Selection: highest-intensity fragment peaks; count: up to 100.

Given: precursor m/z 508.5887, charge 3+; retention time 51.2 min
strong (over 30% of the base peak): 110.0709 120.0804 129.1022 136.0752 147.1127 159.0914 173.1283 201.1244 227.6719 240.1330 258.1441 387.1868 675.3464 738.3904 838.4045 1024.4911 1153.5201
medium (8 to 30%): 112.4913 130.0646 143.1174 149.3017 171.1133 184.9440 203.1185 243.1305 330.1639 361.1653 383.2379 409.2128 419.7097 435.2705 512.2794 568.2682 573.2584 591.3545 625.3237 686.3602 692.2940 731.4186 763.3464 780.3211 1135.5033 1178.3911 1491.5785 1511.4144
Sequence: IGSLEWYYEHVK
How sure: 99%
Calculated monoisotopic mass: 1522.7456 Da | Explained intensity: 64% | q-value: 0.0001 | Protein match: Melanophilin (MLPH, Q9BV36) | Protein positions: 115-126 | Organism: Homo sapiens | Precursor neutral mass: 1522.744 Da
Peak labels: immonium H (110.0709) | y1-18 (129.1022) | immonium Y (136.0752) | a2 (143.1174) | y1 (147.1127) | immonium W (159.0914) | b2 (171.1133) | int SL-28 (173.1283) | int SL (201.1244) | b3-18 (240.1330) | b3 (258.1441) | int SLE (330.1639) | y3 (383.2379) | int GSLE (387.1868) | y6(2+) (419.7097) | y4 (512.2794) | y8-18(2+) (568.2682) | y5 (675.3464) | b6 (686.3602) | y6 (838.4045) | y7 (1024.4911) | y8-18 (1135.5033) | y8 (1153.5201)

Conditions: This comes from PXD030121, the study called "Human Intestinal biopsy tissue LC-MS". Origin (species): Homo sapiens. Biopsy ground in liquid nitrogen, TCA/acetone precipitation, urea solubilisation, reduction/alkylation, trypsin digestion; EASY-nLC 1200 nanoflow LC, Orbitrap Exploris 480, label-free. The sample: material: colon biopsy tissue; clinical group: severe ulcerative colitis; treatment: none (no infliximab history). The proteins had been digested by trypsin. Mass spectrometer Orbitrap Exploris 480, fragmentation HCD.